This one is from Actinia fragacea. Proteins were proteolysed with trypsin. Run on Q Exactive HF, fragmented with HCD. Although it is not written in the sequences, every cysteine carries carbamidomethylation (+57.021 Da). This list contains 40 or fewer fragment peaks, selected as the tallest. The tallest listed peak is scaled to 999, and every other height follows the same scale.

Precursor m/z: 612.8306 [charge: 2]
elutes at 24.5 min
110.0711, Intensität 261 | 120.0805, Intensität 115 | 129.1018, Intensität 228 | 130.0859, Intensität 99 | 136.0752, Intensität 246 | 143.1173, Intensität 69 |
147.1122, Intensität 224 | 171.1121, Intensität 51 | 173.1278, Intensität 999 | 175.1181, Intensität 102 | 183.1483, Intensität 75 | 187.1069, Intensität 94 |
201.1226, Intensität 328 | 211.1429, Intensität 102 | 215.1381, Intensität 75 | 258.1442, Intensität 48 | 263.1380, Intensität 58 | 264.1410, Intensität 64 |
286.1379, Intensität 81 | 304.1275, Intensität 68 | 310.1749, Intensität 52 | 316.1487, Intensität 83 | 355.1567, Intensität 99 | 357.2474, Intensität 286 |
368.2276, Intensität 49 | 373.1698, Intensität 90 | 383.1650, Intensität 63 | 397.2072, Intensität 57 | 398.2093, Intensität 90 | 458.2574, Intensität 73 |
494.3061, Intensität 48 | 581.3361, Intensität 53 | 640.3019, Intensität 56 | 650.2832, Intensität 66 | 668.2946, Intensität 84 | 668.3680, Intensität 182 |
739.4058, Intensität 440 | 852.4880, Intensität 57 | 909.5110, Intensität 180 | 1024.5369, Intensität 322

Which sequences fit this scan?
SLDGLASSHPIK (prob. 99%)

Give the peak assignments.
110.0711 (immonium H), 129.1018 (y1-H2O), 130.0859 (y1-NH3), 143.1173 (internal GL-CO), 147.1122 (y1), 171.1121 (internal GL), 173.1278 (a2), 183.1483 (internal PI-CO), 201.1226 (b2), 211.1429 (internal PI), 286.1379 (internal LDG), 316.1487 (b3), 355.1567 (b4-H2O), 357.2474 (y3), 373.1698 (b4), 383.1650 (internal ASSH), 494.3061 (y4), 581.3361 (y5), 668.3680 (y6), 739.4058 (y7), 852.4880 (y8), 909.5110 (y9), 1024.5369 (y10)